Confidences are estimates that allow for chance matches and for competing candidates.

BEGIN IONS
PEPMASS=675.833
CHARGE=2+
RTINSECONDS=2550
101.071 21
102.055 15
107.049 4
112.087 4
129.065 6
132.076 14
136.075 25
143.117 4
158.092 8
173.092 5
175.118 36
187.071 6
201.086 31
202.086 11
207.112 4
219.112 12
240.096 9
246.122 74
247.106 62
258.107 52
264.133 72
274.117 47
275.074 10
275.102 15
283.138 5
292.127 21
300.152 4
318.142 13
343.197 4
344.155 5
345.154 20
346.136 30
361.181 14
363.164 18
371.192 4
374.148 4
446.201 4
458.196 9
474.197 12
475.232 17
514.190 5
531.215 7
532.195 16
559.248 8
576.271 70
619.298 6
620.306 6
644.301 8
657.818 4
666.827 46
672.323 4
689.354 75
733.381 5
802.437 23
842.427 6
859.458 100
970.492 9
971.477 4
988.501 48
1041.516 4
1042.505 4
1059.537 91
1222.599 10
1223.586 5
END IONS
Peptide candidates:
1. QYAEGLITNGER: 99%
Mods: none
Elemental formula: C57H91N17O21
Monoisotopic mass: 1349.6575 Da
Matched intensity: 78%
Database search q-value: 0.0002
Observed mass: 1349.651 Da
Residues the ladder does not order: T8-N9, G10-E11
Peak annotations: 101.071: a1, 102.055: imm. E, 112.087: imm. R-NH3, 136.075: imm. Y, 158.092: y1-NH3, 173.092: internal AE-CO, 175.118: y1, 187.071: internal EG, 201.086: internal AE, 240.096: internal AEG-H2O, 258.107: internal AEG, 264.133: a2, 274.117: b2-H2O, 275.102: b2-NH3, 292.127: b2, 300.152: internal EGL, 344.155: y3-NH3, 345.154: b3-H2O, 346.136: b3-NH3, 361.181: y3, 363.164: b3, 371.192: internal AEGL, 458.196: y4-NH3, 474.197: b4-H2O, 531.215: b5-H2O, 532.195: b5-NH3, 559.248: y5-NH3, 576.271: y5, 644.301: b6-H2O, 666.827: precursor-H2O^2, 672.323: y6-NH3, 689.354: y6, 802.437: y7, 842.427: y8-NH3, 859.458: y8, 970.492: y9-H2O, 971.477: y9-NH3, 988.501: y9, 1042.505: y10-NH3, 1059.537: y10, 1222.599: y11

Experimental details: The analysed material came from Nitrospira moscoviensis. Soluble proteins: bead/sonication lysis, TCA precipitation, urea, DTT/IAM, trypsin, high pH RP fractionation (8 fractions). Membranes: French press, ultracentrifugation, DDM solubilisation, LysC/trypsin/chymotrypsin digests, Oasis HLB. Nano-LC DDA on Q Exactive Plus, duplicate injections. Sample conditions: run type: fraction series; strain: M-1; genome: NZ_CP011801.1; material: cells; medium: NOB mineral salts medium with nitrite; setting: membrane bioreactor, steady state; extract: soluble protein fraction, high pH reversed-phase fractionated; fraction: high pH fraction 2. Proteolysis was carried out with trypsin.